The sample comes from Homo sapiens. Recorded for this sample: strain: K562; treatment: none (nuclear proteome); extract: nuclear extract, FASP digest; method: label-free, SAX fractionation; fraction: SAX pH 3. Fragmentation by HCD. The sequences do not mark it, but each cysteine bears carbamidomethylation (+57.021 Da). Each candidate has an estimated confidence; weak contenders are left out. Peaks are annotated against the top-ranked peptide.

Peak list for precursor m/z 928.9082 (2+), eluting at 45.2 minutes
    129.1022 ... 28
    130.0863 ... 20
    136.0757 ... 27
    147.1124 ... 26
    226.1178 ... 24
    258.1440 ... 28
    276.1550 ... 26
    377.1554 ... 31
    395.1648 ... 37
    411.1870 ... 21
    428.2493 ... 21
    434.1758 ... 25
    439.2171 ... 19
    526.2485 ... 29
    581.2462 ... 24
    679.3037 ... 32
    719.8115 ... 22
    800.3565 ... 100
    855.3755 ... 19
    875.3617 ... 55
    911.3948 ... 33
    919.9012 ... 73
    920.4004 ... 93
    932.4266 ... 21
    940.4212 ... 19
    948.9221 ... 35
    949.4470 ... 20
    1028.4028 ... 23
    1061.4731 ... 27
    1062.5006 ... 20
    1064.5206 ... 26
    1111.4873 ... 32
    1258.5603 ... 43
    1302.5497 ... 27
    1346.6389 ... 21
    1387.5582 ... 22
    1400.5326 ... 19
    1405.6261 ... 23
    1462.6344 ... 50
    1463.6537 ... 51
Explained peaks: 147.11 is y1 +K, 276.16 is y2 +E, 439.22 is y3 +Y, 526.25 is y4 +S, 1111.49 is y9, 1258.56 is y10 +F, 1405.63 is y11 +F, 1462.63 is y12 +G, 800.36 is y13²⁺ +H, 395.16 is b3 +EQH, 875.36 is b7, 129.10 is y1-H2O, 130.09 is y1-NH3, 258.14 is y2-H2O, 855.38 is y14-H2O²⁺, 377.16 is b3-H2O, 434.18 is b4-H2O, 581.25 is b5-H2O, 919.90 is precursor-H2O²⁺, 920.40 is precursor-NH3²⁺, 136.08 is immonium Y
Best match: EQHGFFEQAQESYEK
Confidence in the match: 0.99
Mods: none
Precursor mass error: +0.3 ppm
Explained intensity: 63%
Cleavages seen: 10 of 14
Species: Homo sapiens
Precursor neutral mass: 1855.802 Da
Residues the ladder does not order: E1-Q2, Q8-E11